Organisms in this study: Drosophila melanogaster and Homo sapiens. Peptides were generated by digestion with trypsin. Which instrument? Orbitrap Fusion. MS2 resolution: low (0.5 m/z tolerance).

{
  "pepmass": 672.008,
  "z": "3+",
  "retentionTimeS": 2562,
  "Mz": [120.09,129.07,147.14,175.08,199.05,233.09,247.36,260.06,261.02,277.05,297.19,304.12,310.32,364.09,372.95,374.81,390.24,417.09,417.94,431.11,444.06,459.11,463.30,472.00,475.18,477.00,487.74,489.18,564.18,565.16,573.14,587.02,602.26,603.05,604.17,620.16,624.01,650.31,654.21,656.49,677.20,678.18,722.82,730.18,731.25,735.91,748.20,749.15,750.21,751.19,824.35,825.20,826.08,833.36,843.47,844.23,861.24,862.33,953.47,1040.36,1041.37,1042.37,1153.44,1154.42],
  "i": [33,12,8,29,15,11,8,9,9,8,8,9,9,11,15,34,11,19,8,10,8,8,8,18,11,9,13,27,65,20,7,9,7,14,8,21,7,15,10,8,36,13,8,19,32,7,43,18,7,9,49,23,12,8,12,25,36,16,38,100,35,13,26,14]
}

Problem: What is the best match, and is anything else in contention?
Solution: QNM(ox)VMQIISEFIFLER (prob. 0.99)

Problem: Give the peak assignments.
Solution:
- 120.09: F immonium
- 175.08: y1
- 304.12: y2
- 372.95: b3-NH3
- 374.81: b6++
- 417.09: y3
- 472.00: b4-NH3
- 487.74: b8++
- 489.18: b4
- 564.18: y4
- 565.16: y4 iso1
- 602.26: b5-H2O
- 603.05: b5-NH3
- 620.16: b5
- 677.20: y5
- 678.18: y5 iso1
- 730.18: b6-H2O
- 731.25: b6-NH3
- 748.20: b6
- 749.15: b6 iso1
- 824.35: y6
- 825.20: y6 iso1
- 844.23: b7-NH3
- 861.24: b7
- 862.33: b7 iso1
- 953.47: y7
- 1040.36: y8
- 1041.37: y8 iso1
- 1153.44: y9
- 1154.42: y9 iso1

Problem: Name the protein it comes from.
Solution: Integrator complex subunit 15 (IntS15, Q9VPF9, Drosophila melanogaster), residues 43 to 58.

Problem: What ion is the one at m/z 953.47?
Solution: At m/z 953.47: y7, corresponding to the last 7 residues (EFIFLER), charge 1+.

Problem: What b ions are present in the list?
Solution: b4, b5, b6, b7 and b8.

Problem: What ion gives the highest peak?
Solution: m/z 1040.36 is labelled y8, which refers to the last 8 residues (SEFIFLER), charge 1+.